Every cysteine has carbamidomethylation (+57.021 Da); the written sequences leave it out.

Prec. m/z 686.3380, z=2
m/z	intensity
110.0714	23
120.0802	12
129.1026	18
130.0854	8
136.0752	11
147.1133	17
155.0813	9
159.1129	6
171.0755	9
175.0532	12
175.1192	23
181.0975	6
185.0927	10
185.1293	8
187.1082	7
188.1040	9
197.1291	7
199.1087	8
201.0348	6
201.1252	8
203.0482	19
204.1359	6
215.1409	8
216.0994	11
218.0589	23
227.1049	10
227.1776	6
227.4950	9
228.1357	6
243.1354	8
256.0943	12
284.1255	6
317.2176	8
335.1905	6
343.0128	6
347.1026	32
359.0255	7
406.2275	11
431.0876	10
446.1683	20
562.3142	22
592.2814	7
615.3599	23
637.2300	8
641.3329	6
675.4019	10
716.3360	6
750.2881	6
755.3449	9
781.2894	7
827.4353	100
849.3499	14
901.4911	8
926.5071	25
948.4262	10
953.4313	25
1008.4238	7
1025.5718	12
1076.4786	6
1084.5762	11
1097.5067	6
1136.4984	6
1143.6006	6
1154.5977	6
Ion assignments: 175.1192 y1 | 615.3599 y6 | 827.4353 y8 | 926.5071 y9 | 1025.5718 y10 | 1154.5977 y11 | 218.0589 b2 | 347.1026 b3 | 446.1683 b4 | 228.1357 VAG internal
Suggested sequence: GCEVVPDVNVAGR
Assignment confidence: 99%
Other contenders: none in contention
PTMs: only the fixed ones
Calculated mass: 1370.6612 Da
Explained intensity: 34%
Cleavages seen: 6 of 12
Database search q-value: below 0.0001
Protein match: FERM domain containing kindlin 1 (FERMT1, A0A3Q1MW48)
Species: Bos taurus

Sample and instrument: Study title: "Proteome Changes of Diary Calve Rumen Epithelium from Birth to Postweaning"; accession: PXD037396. This one is from Bos taurus. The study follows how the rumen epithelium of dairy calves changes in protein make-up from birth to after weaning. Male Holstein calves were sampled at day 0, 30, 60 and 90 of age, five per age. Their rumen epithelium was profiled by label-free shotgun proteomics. The sample: strain: Holstein; material: rumen epithelium. The peptides result from digestion with trypsin. Spectra were recorded on Q Exactive HF using HCD fragmentation.